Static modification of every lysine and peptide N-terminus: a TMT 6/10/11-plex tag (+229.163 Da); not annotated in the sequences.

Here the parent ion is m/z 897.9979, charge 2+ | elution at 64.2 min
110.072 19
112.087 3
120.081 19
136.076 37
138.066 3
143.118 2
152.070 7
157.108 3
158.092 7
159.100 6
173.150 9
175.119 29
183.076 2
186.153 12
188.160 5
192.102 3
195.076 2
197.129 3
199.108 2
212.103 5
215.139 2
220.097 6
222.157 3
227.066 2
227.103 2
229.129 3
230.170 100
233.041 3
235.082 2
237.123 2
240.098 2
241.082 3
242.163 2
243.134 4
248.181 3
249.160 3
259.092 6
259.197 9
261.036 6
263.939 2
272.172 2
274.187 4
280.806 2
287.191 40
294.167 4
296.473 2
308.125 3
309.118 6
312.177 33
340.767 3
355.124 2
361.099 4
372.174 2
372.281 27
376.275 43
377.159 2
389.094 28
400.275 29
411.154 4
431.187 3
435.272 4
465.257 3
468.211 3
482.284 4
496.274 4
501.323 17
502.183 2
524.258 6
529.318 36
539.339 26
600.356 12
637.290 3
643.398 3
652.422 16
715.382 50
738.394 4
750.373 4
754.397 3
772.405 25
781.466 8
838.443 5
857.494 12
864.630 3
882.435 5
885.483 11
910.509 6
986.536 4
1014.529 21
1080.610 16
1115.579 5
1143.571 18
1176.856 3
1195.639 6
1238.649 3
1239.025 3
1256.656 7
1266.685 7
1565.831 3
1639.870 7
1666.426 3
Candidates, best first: {"GIEADGIEELYK": "50%", "GIEADGLEELYK": "50%"}
Peak annotations (best match): 230.170 (intact tag) | 715.382 (b5) | 376.275 (y1) | 287.191 (b1) | 136.076 (Imm-Y) | 529.318 (b3) | 400.275 (b2) | 372.281 (a2) | 539.339 (y2) | 772.405 (b6) | 1014.529 (b8) | 1143.571 (b9) | 501.323 (a3) | 1080.610 (y7) | 652.422 (y3) | 857.494 (a7) | 600.356 (b4) | 885.483 (b7) | 259.197 (a1) | 781.466 (y4) | 1256.656 (b10) | 1266.685 (y9) | 1195.639 (y8) | 259.092 (internal EE) | 910.509 (y5) | 1115.579 (a9) | 986.536 (a8) | 243.134 (internal IE) | 1238.649 (b10-H2O) | 754.397 (b6-H2O) | 241.082 (internal EE-H2O) | 372.174 (internal IEE) | 215.139 (internal IE-CO)

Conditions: The sample was sourced from Lathyrus oleraceus subsp. oleraceus. Recorded for this sample: material: seed protein isolate. Digestion protease: trypsin. Peptides were fragmented with HCD and the spectra were recorded on Q Exactive.